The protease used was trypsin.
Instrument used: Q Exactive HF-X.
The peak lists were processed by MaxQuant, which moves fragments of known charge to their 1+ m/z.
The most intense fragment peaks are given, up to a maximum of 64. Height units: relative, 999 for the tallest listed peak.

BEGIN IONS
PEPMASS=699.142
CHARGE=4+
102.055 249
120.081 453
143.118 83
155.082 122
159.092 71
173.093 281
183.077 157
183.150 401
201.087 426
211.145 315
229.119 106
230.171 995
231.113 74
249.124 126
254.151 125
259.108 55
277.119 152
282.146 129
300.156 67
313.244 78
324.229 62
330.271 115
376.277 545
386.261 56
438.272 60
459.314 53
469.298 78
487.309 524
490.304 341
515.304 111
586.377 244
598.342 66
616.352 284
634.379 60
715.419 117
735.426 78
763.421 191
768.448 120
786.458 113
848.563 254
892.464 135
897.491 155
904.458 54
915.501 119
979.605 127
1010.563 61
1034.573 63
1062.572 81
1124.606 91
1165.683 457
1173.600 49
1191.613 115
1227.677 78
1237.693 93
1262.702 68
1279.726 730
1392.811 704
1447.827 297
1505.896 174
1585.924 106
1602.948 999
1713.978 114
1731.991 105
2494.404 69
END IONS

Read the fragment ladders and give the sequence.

From precursor m/z 699.142 and charge 4+, the neutral mass comes to 2792.539 Da.

The y ladder begins at 19.018 (water plus a proton) and is read from the C-terminus:
y1 376.277: +357.259 = K(+229.16)
y3 848.563: +472.286 = a gap consistent with D + K(+229.16)
y4 979.605: +131.042 = M
y5 1165.683: +186.078 = W
y6 1279.726: +114.043 = N
y7 1392.811: +113.085 = L/I
y8 1505.896: +113.085 = L/I
y9 1602.948: +97.052 = P
y10 1731.991: +129.043 = E
y? 2494.404: +762.413 = unidentified residues
The last y ion falls 299.14 short of MH+, which corresponds to unidentified residues

b series from the N-terminal end, starting value H+ (1.007):
b2 201.087: +200.080 = a gap consistent with A + E
b3 300.156: +99.069 = V
b5 786.458: +486.302 = a gap consistent with E + K(+229.16)
b6 915.501: +129.043 = E
b7 1062.572: +147.071 = F
b8 1191.613: +129.041 = E

The steps fix [gap 200.080]V[gap 486.302]EFEPLLNWM[gap 472.286]K[TMT6plex], where a mass stands for residues that they leave open. L stands for leucine or isoleucine, which have the same mass.

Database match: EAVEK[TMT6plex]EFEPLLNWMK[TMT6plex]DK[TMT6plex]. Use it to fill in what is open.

- EA: calculated 200.080, observed 200.080
- EK[TMT6plex]: calculated 486.300, observed 486.302
- K[TMT6plex]D: calculated 472.285, observed 472.286
Calculated mass 2792.539 Da; observed 2792.539 Da.

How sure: 0.99
Fragment matches: 102.055 a1, 120.081 Imm-F, 159.092 Imm-W, 173.093 a2, 183.077 b2-H2O, 183.150 int(PL-CO), 201.087 b2, 211.145 int(PL), 229.119 int(VE), 230.171 tag ion, 249.124 int(EF-CO), 259.108 int(EF-H2O), 277.119 int(EF), 282.146 b3-H2O, 300.156 b3, 324.229 int(PLL), 376.277 y1, 438.272 int(PLLN), 459.314 int(EK[TMT6plex]-CO), 469.298 int(EK[TMT6plex]-H2O), 487.309 int(EK[TMT6plex]), 490.304 y4(2+), 586.377 int(VEK[TMT6plex]), 598.342 int(EK[TMT6plex]E-H2O), 616.352 int(EK[TMT6plex]E), 634.379 int(K[TMT6plex]EF), 715.419 int(VEK[TMT6plex]E), 763.421 int(EK[TMT6plex]EF), 768.448 b5-H2O, 786.458 b5, 848.563 y3, 897.491 b6-H2O, 915.501 b6, 979.605 y4, 1034.573 a7, 1062.572 b7, 1165.683 y5, 1173.600 b8-H2O, 1191.613 b8, 1262.702 y6-NH3, 1279.726 y6, 1392.811 y7, 1505.896 y8, 1585.924 y9-NH3, 1602.948 y9, 1713.978 y10-H2O, 1731.991 y10, 2494.404 y14